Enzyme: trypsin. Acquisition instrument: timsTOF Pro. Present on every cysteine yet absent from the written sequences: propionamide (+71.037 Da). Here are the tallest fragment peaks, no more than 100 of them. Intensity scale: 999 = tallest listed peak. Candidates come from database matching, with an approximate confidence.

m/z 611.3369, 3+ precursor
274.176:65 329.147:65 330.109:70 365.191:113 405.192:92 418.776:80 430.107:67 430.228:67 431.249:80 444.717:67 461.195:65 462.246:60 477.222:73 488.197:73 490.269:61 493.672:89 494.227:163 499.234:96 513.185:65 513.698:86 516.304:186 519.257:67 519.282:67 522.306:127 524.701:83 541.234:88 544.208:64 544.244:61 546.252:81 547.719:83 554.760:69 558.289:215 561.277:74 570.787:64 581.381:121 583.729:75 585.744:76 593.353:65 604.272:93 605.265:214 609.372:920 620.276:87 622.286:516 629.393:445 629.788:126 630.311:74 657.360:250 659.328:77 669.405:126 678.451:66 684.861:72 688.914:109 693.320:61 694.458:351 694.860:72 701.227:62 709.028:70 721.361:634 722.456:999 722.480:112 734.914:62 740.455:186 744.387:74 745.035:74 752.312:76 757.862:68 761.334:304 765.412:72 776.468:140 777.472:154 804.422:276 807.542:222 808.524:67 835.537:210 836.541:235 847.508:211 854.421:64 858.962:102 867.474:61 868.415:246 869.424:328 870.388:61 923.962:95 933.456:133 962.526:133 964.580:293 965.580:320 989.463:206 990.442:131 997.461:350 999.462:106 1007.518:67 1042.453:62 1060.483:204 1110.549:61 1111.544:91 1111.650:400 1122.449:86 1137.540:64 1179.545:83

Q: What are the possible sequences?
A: RLPLEILEFVQEAM[Oxidation]K, probability 99%

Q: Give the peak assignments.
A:
- y4+, 494.227
- y5+ +Q, 622.286
- y6+ +V, 721.361
- y7+ +F, 868.415
- y8+ +E, 997.461
- y8++, 499.234
- y9+ +L, 1110.549
- b5+, 609.372
- b6+ +I, 722.456
- b7+ +L, 835.537
- b8+ +E, 964.580
- b9+ +F, 1111.650
- y4-CH4SO+, 430.228
- y5-CH4SO+, 558.289
- y5-H2O+, 604.272
- y5-NH3+, 605.265
- y6-CH4SO+, 657.360
- y7-CH4SO+, 804.422
- a6+, 694.458
- a7+, 807.542
- int(QEA), 329.147
- b8+ isotope, 965.580

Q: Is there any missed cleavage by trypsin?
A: Number missed: 1, directly after R1.

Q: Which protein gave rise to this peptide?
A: 1-phosphatidylinositol 4,5-bisphosphate phosphodiesterase beta-1 (PLCB1, Q9NQ66), residues 1156 to 1170.

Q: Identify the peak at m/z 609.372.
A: m/z 609.372 is labelled b5+, which refers to the first 5 residues (RLPLE), charge 1+.

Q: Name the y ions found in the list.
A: y4, y5, y6, y7, y8 and y9.